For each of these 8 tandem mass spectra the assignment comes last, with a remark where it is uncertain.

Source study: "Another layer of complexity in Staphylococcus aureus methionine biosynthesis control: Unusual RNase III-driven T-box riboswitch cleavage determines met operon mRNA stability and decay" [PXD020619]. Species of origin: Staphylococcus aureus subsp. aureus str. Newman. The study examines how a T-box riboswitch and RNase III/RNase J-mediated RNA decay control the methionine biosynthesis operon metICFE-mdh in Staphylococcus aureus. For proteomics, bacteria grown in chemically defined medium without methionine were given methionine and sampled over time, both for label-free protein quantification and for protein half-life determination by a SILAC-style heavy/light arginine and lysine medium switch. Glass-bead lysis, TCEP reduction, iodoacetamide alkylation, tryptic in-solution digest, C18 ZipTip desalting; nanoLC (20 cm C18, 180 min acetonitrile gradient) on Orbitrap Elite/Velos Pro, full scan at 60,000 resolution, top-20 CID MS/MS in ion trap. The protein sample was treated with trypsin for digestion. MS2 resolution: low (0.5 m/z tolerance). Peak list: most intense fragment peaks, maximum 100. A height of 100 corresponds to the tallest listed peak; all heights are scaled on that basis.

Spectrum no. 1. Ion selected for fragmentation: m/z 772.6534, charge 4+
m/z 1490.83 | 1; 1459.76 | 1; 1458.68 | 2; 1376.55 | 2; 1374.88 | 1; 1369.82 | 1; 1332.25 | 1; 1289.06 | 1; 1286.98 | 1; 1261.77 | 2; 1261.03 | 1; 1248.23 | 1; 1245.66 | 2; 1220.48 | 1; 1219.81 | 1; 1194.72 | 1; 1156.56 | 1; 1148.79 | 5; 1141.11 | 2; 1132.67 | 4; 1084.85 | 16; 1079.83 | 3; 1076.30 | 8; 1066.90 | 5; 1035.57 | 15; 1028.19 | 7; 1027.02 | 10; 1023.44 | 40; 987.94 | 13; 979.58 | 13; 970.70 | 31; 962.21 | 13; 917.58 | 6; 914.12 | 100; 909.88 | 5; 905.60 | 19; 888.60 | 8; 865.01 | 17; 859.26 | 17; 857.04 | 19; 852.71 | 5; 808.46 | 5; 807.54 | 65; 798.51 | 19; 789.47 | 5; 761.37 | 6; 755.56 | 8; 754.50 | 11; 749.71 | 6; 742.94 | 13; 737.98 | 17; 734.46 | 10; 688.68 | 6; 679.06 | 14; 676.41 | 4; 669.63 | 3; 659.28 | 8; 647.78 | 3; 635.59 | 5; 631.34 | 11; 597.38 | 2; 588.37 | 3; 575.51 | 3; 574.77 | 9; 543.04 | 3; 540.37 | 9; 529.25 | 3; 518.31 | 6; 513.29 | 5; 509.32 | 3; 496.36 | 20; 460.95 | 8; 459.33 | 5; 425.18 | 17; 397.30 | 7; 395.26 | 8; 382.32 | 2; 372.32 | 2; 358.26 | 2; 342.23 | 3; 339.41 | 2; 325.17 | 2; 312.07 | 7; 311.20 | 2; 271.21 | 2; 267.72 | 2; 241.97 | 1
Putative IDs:
- (+26)-LGDLAPTLLDLLNVEQPEDMTGESLIKH, probability 0.85
Protein's organism: Staphylococcus aureus
Neutral mass: 3086.584 Da
Peak labels:
m/z 914.12: y16++
m/z 807.54: b8+ or y14++
m/z 970.70: y17++
m/z 496.36: b5+
m/z 798.51: y14-H2O++
m/z 857.04: y15++
m/z 865.01: y23+++
m/z 737.98: b14++
m/z 425.18: b4+
m/z 1084.85: y19++
m/z 1035.57: b10+
m/z 679.06: y12++
m/z 742.94: y13++
m/z 979.58: b18++
m/z 631.34: b12++
m/z 1027.02: y18++
m/z 574.77: b11++
m/z 888.60: y24+++
m/z 312.07: b3+
m/z 397.30: y3+
m/z 761.37: y20+++
m/z 789.47: b8-H2O+
m/z 1148.79: b11+
m/z 676.41: b7-H2O+
m/z 597.38: y5+

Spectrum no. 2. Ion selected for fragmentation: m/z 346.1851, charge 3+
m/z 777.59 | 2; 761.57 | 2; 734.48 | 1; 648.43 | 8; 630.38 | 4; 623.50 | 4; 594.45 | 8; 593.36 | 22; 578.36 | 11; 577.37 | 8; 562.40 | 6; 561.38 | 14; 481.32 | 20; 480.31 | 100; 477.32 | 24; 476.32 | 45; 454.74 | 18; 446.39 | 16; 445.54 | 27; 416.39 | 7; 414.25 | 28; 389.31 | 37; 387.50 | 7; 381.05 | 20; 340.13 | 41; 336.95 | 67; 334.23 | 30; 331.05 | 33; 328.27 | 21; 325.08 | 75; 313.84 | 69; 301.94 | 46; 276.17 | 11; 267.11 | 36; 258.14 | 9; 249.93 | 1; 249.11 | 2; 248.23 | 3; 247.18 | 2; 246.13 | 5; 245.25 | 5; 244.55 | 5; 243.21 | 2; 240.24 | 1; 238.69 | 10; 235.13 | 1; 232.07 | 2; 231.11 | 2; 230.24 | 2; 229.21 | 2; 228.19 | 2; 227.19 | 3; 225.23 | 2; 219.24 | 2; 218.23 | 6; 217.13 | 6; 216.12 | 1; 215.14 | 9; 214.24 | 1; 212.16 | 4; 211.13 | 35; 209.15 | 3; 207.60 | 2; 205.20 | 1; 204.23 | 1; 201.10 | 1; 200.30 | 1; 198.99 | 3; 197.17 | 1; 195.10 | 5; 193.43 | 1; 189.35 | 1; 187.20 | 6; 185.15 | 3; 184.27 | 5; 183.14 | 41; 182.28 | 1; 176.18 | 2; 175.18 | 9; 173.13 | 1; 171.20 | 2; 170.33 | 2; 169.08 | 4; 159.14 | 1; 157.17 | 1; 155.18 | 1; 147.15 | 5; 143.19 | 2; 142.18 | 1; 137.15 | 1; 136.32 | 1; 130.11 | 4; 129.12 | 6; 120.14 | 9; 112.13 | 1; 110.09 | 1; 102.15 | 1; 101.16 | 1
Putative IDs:
- (cam)-AREFSLEK, probability 0.60
- ARE(cam)FSLEK, probability 0.10
Positional isomers that this scan does not fully resolve.
Neutral mass: 1035.533 Da
Peak labels for the leading candidate:
m/z 325.08: b5++
m/z 476.32: y4+
m/z 340.13: parent-H2O+++
m/z 389.31: y3+
m/z 414.25: b3+
m/z 381.05: b6++
m/z 454.74: y7++
m/z 561.38: b4+
m/z 276.17: y2+
m/z 238.69: y4++
m/z 258.14: y2-H2O+
m/z 120.14: imm F
m/z 648.43: b5+
m/z 562.40: b4+ iso1
m/z 147.15: y1+
m/z 630.38: b5-H2O+
m/z 623.50: y5+

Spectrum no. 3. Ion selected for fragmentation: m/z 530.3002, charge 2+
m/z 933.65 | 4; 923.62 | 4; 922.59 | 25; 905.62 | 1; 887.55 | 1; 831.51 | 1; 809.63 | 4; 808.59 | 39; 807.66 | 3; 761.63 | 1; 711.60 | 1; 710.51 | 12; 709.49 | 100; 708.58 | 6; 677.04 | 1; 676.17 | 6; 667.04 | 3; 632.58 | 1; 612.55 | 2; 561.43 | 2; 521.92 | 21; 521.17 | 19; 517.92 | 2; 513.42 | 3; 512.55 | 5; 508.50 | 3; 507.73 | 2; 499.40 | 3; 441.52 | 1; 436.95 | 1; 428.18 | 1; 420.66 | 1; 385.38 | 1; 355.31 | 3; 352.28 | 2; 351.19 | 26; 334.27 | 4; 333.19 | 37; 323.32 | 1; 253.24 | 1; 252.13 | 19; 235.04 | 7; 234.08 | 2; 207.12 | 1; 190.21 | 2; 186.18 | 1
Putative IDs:
- HNVPITVNR(+10), probability 0.99
Protein's organism: Staphylococcus aureus
Neutral mass: 1058.586 Da
Peak labels:
m/z 709.49: y6+
m/z 808.59: y7+
m/z 333.19: b3-H2O+
m/z 351.19: b3+
m/z 922.59: y8+
m/z 521.17: parent-H2O++
m/z 252.13: b2+
m/z 710.51: y6+ iso1
m/z 235.04: b2-NH3+
m/z 923.62: y8+ iso1
m/z 809.63: y7+ iso1
m/z 499.40: y4+
m/z 355.31: y6++
m/z 612.55: y5+
m/z 352.28: b3+ iso1
m/z 561.43: b5+

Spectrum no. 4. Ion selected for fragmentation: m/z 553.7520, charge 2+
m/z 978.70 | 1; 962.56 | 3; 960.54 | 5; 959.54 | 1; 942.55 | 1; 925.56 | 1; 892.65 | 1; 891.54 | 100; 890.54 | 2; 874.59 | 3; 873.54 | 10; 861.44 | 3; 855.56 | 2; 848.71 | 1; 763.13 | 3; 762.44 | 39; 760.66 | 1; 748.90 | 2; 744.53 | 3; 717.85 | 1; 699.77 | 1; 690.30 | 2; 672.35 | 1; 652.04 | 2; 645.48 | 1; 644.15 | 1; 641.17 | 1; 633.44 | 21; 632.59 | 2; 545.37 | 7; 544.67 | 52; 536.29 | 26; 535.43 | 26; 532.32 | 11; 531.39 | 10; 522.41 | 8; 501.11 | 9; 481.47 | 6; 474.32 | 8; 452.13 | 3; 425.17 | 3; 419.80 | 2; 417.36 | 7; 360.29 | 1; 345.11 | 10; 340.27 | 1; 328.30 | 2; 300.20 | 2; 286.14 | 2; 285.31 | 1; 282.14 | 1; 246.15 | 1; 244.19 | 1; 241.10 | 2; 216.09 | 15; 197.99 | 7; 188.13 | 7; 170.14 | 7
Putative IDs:
- (cam)-SAEETDNGVK, probability 0.65
Neutral mass: 1105.489 Da
Peak labels:
m/z 891.54: y8+
m/z 544.67: parent-H2O++
m/z 762.44: y7+
m/z 633.44: y6+
m/z 216.09: b2+
m/z 532.32: y5+
m/z 873.54: y8-H2O+
m/z 345.11: b3+
m/z 474.32: b4+
m/z 188.13: a2+
m/z 417.36: y4+
m/z 960.54: b9+
m/z 744.53: y7-H2O+
m/z 962.56: y9+
m/z 861.44: b8+
m/z 874.59: y8-H2O+ iso1
m/z 690.30: b6+
m/z 892.65: y8+ iso1

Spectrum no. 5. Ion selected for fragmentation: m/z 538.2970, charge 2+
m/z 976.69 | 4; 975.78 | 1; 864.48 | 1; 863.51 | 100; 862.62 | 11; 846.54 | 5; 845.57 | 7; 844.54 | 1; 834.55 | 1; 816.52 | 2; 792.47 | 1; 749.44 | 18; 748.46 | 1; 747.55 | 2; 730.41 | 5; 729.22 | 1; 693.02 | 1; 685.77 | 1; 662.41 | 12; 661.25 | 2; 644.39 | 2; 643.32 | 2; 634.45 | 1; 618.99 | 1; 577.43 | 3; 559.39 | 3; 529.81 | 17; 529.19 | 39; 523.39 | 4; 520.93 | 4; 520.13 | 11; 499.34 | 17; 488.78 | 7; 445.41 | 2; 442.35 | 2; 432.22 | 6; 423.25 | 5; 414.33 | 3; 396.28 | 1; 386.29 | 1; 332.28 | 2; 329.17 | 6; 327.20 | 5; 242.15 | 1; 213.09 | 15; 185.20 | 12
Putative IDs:
- VLNSYGLSSK(+8), probability 0.99
Neutral mass: 1074.579 Da
Peak labels:
m/z 863.51: y8+
m/z 529.19: parent-H2O++
m/z 749.44: y7+
m/z 499.34: y5+
m/z 213.09: b2+
m/z 662.41: y6+
m/z 185.20: a2+
m/z 845.57: y8-H2O+
m/z 488.78: y9++
m/z 329.17: y3+
m/z 432.22: y8++
m/z 327.20: b3+
m/z 730.41: b7-NH3+
m/z 423.25: y8-H2O++
m/z 976.69: y9+
m/z 577.43: b5+
m/z 414.33: b4+
m/z 559.39: b5-H2O+
m/z 442.35: y4+
m/z 242.15: y2+
m/z 864.48: y8+ iso1

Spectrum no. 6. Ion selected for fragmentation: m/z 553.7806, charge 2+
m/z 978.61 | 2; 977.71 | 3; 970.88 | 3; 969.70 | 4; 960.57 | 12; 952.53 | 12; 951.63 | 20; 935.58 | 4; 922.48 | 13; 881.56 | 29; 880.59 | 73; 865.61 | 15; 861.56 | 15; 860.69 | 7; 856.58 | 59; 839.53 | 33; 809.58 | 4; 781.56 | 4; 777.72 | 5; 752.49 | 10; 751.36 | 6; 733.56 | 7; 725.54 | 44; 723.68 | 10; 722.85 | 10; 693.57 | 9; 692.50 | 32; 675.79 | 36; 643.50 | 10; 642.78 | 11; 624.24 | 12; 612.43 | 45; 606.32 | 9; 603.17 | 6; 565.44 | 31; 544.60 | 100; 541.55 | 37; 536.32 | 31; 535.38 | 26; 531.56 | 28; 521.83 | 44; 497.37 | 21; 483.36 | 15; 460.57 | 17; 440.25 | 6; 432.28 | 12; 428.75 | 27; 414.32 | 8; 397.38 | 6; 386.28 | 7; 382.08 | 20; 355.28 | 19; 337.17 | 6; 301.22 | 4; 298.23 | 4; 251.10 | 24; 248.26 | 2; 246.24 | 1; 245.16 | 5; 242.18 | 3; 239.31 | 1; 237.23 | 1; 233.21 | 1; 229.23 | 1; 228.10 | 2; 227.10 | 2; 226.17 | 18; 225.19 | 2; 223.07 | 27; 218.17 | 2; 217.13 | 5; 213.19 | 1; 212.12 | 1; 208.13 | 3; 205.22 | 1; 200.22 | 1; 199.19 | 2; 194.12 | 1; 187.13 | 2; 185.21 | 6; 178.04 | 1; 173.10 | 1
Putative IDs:
- SYMLEQGIR(+10), probability 0.99
Protein's organism: Staphylococcus aureus
Neutral mass: 1105.547 Da
Peak labels:
m/z 544.60: parent-H2O++
m/z 856.58: y7+
m/z 612.43: y5+
m/z 725.54: y6+
m/z 428.75: y7++
m/z 223.07: a2+
m/z 251.10: b2+
m/z 382.08: b3+
m/z 355.28: y3+
m/z 483.36: y4+
m/z 922.48: b8+
m/z 624.24: b5+
m/z 752.49: b6+
m/z 606.32: b5-H2O+
m/z 185.21: y1+
m/z 809.58: b7+
m/z 298.23: y2+
m/z 242.18: y4++

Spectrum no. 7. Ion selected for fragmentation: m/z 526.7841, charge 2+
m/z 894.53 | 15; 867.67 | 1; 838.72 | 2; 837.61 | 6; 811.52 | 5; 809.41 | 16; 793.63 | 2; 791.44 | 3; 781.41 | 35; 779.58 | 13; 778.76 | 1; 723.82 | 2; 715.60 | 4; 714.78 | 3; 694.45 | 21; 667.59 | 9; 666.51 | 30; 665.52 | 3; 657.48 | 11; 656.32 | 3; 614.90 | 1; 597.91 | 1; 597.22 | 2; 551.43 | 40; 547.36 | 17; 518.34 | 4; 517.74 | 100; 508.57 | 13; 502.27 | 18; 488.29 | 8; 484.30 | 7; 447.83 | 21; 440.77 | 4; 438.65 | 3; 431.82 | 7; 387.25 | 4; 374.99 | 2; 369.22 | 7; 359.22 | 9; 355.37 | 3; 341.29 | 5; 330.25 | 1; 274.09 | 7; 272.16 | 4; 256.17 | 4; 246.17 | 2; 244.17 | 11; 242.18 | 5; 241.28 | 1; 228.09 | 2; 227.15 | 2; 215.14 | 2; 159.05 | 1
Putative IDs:
- DGTLDPVIGR(+10), probability 0.99
Protein's organism: Staphylococcus aureus
Neutral mass: 1051.554 Da
Peak labels:
m/z 517.74: parent-H2O++
m/z 551.43: y5+
m/z 666.51: y6+
m/z 502.27: b5+
m/z 779.58: y7+
m/z 667.59: y6+ iso1
m/z 359.22: a4+
m/z 369.22: b4-H2O+
m/z 274.09: b3+
m/z 484.30: b5-H2O+
m/z 811.52: b8+
m/z 242.18: y2+
m/z 256.17: b3-H2O+
m/z 387.25: b4+
m/z 355.37: y3+
m/z 793.63: b8-H2O+
m/z 246.17: a3+

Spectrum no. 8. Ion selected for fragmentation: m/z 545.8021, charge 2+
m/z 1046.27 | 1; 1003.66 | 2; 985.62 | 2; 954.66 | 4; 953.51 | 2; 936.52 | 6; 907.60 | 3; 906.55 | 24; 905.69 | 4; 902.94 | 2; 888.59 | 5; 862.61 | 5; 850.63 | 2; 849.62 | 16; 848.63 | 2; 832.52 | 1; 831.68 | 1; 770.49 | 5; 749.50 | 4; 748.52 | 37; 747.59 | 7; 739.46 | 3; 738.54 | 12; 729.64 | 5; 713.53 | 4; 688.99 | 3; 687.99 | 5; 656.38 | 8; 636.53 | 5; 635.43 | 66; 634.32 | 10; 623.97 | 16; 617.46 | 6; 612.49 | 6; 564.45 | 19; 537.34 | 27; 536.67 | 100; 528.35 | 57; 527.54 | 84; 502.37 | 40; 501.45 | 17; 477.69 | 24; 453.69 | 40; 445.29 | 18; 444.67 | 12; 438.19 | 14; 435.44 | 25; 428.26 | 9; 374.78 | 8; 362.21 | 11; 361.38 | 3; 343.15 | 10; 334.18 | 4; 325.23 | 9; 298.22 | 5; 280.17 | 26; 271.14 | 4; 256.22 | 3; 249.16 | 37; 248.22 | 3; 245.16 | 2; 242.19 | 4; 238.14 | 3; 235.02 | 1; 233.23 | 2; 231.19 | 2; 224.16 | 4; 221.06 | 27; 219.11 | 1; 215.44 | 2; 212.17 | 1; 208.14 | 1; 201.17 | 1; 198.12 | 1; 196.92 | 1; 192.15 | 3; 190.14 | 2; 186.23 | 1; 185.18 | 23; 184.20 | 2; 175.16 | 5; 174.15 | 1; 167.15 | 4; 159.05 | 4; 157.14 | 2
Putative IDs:
- SPGTLAENR(+10)K(+8), probability 0.99
Protein's organism: Staphylococcus aureus
Neutral mass: 1089.590 Da
Peak labels:
m/z 536.67: parent-H2O++
m/z 527.54: b6+
m/z 635.43: y5+
m/z 453.69: y8++
m/z 502.37: y9++
m/z 748.52: y6+
m/z 435.44: y3+
m/z 906.55: y8+
m/z 185.18: b2+
m/z 564.45: y4+
m/z 849.62: y7+
m/z 343.15: b4+
m/z 325.23: b4-H2O+
m/z 656.38: b7+
m/z 374.78: y6++
m/z 936.52: b9+
m/z 617.46: y5-H2O+
m/z 636.53: y5+ iso1
m/z 770.49: b8+
m/z 888.59: y8-H2O+
m/z 167.15: b2-H2O+
m/z 224.16: b3-H2O+
m/z 242.19: b3+
m/z 749.50: y6+ iso1
m/z 907.60: y8+ iso1
m/z 850.63: y7+ iso1